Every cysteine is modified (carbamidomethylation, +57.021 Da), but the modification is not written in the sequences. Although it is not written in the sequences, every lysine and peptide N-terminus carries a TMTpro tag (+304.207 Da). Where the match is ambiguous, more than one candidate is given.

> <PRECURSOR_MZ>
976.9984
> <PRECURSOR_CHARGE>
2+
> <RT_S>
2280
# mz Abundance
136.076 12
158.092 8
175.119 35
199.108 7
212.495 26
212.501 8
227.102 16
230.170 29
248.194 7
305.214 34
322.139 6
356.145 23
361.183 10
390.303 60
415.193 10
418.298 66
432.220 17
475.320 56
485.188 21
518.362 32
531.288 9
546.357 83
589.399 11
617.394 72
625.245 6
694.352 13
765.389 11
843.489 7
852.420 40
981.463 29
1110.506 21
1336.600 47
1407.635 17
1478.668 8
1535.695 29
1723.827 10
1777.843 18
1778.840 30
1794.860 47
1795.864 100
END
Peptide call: LGAAPEEESAYVAGER, 99%
Modifications: only the fixed ones; Precursor error: +0.5 ppm; Explained intensity: 74%; Backbone bonds with an ion: 13 of 15; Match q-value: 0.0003; Protein: NSFL1 cofactor p47 (Nsfl1c, O35987)
Fragment annotation:
136.076: imm Y
158.092: y1-NH3
175.119: y1
199.108: internal-PE-CO
227.102: internal-PE
305.214: cleaved tag
322.139: internal-SAY
356.145: internal-PEE
361.183: y3
390.303: a1
415.193: y4-NH3
418.298: b1
432.220: y4
475.320: b2
485.188: internal-PEEE
518.362: a3
531.288: y5
546.357: b3
589.399: a4
617.394: b4
694.352: y6
765.389: y7
843.489: b6
852.420: y8
981.463: y9
1110.506: y10
1336.600: y12
1407.635: y13
1478.668: y14
1535.695: y15

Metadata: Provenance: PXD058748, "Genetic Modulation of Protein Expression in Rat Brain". The sample originates from Rattus norvegicus. Sample conditions: material: whole brain. Peptides were generated by digestion with trypsin. Measured on Orbitrap Fusion (HCD).